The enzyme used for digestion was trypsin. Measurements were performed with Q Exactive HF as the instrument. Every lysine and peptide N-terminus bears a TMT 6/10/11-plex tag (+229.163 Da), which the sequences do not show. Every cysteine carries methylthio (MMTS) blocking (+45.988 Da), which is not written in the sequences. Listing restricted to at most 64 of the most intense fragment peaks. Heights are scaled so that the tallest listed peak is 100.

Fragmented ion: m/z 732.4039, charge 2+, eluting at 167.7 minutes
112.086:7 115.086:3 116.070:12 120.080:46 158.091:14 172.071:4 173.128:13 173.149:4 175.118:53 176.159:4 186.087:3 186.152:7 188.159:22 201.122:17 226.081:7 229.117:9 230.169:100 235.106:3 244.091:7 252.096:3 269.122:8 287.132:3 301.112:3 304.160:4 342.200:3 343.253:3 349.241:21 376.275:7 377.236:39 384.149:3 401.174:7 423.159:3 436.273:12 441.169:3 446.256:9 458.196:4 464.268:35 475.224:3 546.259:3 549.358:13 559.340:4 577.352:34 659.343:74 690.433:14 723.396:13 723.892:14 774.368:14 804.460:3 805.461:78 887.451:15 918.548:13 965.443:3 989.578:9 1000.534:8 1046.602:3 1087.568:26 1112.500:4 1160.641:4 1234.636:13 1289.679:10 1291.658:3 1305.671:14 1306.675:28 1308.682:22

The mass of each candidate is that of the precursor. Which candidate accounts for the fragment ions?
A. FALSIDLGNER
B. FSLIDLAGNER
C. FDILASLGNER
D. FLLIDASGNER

Answer: B (FSLIDLAGNER). A count of matched b and y ions gives 9 for A, 19 for B, 9 for C and 9 for D.

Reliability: 0.99
Ions assigned: y1 (175.118); y2 (304.160); y4 (475.224); y5 (546.259); y6 (659.343); y7 (774.368); y8 (887.451); y9 (1000.534); y10 (1087.568); b1 (377.236); b2 (464.268); b3 (577.352); b4 (690.433); b5 (805.461); b6 (918.548); b7 (989.578); b8 (1046.602); b9 (1160.641); b10 (1289.679); y1-NH3 (158.091); y2-NH3 (287.132); y3-NH3 (401.174); y4-NH3 (458.196); b2-H2O (446.256); b3-H2O (559.340); a1 (349.241); a2 (436.273); a3 (549.358); precursor-H2O 2+ (723.396); precursor-NH3 2+ (723.892); GN internal (172.071); SL-CO internal (173.128); SL internal (201.122); NE-H2O internal (226.081); ID internal (229.117); NE internal (244.091); GNE internal (301.112); LID internal (342.200); immonium R-NH3 (112.086); immonium F (120.080); cleaved tag (230.169)